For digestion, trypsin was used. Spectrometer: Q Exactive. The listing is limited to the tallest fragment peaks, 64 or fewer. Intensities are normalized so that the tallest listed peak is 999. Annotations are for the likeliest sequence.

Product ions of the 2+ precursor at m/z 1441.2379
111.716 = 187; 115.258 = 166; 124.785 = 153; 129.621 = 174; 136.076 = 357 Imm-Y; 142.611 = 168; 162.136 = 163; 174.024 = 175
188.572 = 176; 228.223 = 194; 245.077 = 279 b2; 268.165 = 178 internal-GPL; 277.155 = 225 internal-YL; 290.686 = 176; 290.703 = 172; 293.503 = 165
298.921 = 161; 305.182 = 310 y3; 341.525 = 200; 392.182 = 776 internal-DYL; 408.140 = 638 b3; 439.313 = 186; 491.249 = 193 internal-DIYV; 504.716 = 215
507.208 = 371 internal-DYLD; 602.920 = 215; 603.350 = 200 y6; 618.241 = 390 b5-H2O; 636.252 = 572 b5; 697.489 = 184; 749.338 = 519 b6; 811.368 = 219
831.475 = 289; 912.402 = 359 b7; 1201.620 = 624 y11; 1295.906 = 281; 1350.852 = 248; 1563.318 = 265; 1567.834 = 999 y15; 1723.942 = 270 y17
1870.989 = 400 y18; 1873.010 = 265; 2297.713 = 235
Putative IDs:
#1 EDYLDIYVFGVGPLVNQENINALASK | 0.90
Explained intensity: 60%
Backbone bonds with an ion: 11 of 25
Neutral mass: 2880.461 Da